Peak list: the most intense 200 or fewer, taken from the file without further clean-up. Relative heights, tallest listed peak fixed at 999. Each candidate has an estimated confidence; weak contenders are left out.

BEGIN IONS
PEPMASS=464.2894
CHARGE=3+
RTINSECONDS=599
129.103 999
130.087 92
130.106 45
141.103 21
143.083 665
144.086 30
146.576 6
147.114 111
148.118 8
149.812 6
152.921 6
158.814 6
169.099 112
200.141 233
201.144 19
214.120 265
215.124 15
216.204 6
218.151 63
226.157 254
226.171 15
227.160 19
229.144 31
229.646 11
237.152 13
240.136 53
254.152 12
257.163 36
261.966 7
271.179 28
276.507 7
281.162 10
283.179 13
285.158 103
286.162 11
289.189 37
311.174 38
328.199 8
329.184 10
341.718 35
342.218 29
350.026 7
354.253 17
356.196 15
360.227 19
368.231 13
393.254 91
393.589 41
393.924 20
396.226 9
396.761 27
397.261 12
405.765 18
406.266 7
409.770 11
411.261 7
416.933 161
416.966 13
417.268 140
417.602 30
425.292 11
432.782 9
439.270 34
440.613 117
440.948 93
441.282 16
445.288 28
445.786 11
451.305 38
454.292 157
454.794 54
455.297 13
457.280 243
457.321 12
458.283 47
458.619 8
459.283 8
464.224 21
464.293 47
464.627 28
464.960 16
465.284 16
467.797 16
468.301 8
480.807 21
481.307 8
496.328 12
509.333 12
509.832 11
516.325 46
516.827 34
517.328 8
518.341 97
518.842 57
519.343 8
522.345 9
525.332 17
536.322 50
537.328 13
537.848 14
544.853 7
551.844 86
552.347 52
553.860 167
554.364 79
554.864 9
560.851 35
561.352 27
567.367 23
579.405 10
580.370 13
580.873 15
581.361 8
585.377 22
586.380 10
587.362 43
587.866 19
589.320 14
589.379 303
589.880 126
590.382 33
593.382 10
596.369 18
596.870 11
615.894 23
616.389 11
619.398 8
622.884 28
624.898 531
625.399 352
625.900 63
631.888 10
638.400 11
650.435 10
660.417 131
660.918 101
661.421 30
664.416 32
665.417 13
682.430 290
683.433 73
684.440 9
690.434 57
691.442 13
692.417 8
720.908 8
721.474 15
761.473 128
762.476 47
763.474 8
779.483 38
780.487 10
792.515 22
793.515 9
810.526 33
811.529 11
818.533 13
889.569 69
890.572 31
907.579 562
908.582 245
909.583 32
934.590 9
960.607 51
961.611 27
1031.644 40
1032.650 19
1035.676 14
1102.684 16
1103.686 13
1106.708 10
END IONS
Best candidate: AAAAAKPKPKPAAAK
Estimated confidence: 99%
Other possibilities: -
PTMs: none | Calculated mass: 1389.8456 Da | Mass error: +0.5 ppm | Cleavages seen: 14 of 14 | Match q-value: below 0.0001 | Protein match: 60S ribosomal protein L23a (LOC113507000, A0A7E5WZK0) | Species: Trichoplusia ni | Order taken from the database: none
Peak assignments:
| m/z | ion |
|---|---|
| 129.10 | y1-H2O |
| 130.09 | y1-NH3 |
| 130.11 | y1-H2O+i |
| 141.10 | PA-CO internal |
| 143.08 | b2 |
| 144.09 | b2+i |
| 147.11 | y1 |
| 148.12 | y1+i |
| 169.10 | PA internal |
| 200.14 | y2-H2O |
| 201.14 | y2-H2O+i |
| 214.12 | b3 |
| 215.12 | b3+i |
| 218.15 | y2 |
| 226.16 | KP internal |
| 227.16 | KP internal+i |
| 229.14 | y5^2 |
| 229.65 | y5^2+i |
| 240.14 | PAA internal |
| 257.16 | a4 |
| 271.18 | y3-H2O |
| 285.16 | b4 |
| 286.16 | b4+i |
| 289.19 | y3 |
| 311.17 | PAAA internal |
| 328.20 | a5 |
| 341.72 | y7^2 |
| 342.22 | y4-H2O |
| 354.25 | KPK internal |
| 356.20 | b5 |
| 360.23 | y4 |
| 368.23 | AAKP internal |
| 393.25 | y12^3 |
| 393.59 | y12^3+i |
| 393.92 | y12^3+2i |
| 405.77 | y8^2 |
| 406.27 | y8^2+i |
| 416.93 | y13^3 |
| 417.27 | y13^3+i |
| 417.60 | y13^3+2i |
| 425.29 | AKPK internal |
| 440.61 | y14^3 |
| 440.95 | y14^3+i |
| 441.28 | y14^3+2i |
| 451.31 | KPKP internal |
| 454.29 | y9^2 |
| 454.79 | y9^2+i |
| 455.30 | y9^2+2i |
| 457.28 | y5 |
| 458.28 | y5+i |
| 459.28 | y5+2i |
| 464.29 | parent^3 |
| 464.63 | parent^3+i |
| 464.96 | parent^3+2i |
| 465.28 | PKPAA internal |
| 467.80 | b10^2 |
| 468.30 | b10^2+i |
| 516.33 | b11^2 |
| 516.83 | b11^2+i |
| 517.33 | b11^2+2i |
| 518.34 | y10^2 |
| 518.84 | y10^2+i |
| 519.34 | y10^2+2i |
| 536.32 | PKPAAA internal |
| 537.33 | PKPAAA internal+i |
| 551.84 | b12^2 |
| 552.35 | b12^2+i |
| 553.86 | y11^2 |
| 554.36 | y11^2+i |
| 554.86 | y11^2+2i |
| 585.38 | y6 |
| 586.38 | y6+i |
| 587.36 | b13^2 |
| 587.87 | b13^2+i |
| 589.38 | y12^2 |
| 589.88 | y12^2+i |
| 590.38 | y12^2+2i |
| 616.39 | y13-NH3^2 |
| 619.40 | PKPKPA internal |
| 622.88 | b14^2 |
| 624.90 | y13^2 |
| 625.40 | y13^2+i |
| 625.90 | y13^2+2i |
| 660.42 | y14^2 |
| 660.92 | y14^2+i |
| 661.42 | y14^2+2i |
| 682.43 | y7 |
| 683.43 | y7+i |
| 684.44 | y7+2i |
| 692.42 | b8-NH3 |
| 810.53 | y8 |
| 811.53 | y8+i |
| 907.58 | y9 |
| 908.58 | y9+i |
| 909.58 | y9+2i |
| 934.59 | b10 |
| 1031.64 | b11 |
| 1032.65 | b11+i |
| 1035.68 | y10 |
| 1102.68 | b12 |
| 1103.69 | b12+i |
| 1106.71 | y11 |

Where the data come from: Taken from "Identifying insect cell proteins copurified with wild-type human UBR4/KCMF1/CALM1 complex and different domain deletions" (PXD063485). Sample origin: Trichoplusia ni. Experimental condition: strain: High Five cells; material: purified recombinant human UBR4/KCMF1/CALM1 complex with copurified insect proteins; extract: HisTrap affinity and size-exclusion purification. Protein digestion was performed with trypsin. The measurements used Orbitrap Exploris 480 as the mass spectrometer and HCD for fragmentation.